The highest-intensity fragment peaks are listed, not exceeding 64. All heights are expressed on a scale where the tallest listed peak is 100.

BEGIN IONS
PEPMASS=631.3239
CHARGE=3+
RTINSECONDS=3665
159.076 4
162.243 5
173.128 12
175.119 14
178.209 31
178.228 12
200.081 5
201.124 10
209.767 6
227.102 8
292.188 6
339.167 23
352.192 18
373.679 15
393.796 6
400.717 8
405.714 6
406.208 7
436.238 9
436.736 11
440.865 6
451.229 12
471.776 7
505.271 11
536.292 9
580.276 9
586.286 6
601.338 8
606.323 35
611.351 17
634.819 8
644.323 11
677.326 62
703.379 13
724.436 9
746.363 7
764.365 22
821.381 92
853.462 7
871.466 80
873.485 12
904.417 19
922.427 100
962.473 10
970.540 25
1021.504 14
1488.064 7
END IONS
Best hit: YK[+114.0429]VTPPAVTGSPEFER
Estimated probability: 98%
Other possibilities: none close
Formula: C85H130N22O27
Calculated mass: 1890.9476 Da
Precursor mass error: +1.2 ppm
Intensity explained: 78%
Cleavages seen: 13 of 15
Protein match: Microsomal glutathione S-transferase 2 (MGST2, Q99735)
Location: 33-48
Order taken from the database: Y1-K2, F14-E15
Ions assigned:
159.076  internal TG
173.128  internal VT-CO
175.119  y1
201.124  internal VT
227.102  internal PE
339.167  y5 2+
352.192  b5 2+
373.679  y6-H2O 2+
400.717  b6 2+
406.208  b2
436.238  b7 2+
451.229  y3
505.271  b3
536.292  b9 2+
580.276  y4
586.286  y11-H2O 2+
606.323  b4
634.819  y12-H2O 2+
677.326  y5
703.379  b5
764.365  y6
821.381  y7
853.462  b7-H2O
871.466  b7
904.417  y8-H2O
922.427  y8
970.540  b8
1021.504  y9

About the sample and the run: Species of origin: Homo sapiens. Experimental condition: strain: HEK293T; material: cells; genotype: mysterin RZ finger mutant (H4509A) overexpression; extract: K-ε-GG ubiquitin remnant peptide enrichment. The peptides come from proteins digested with trypsin. Instrument and fragmentation method: Orbitrap Fusion Lumos, HCD.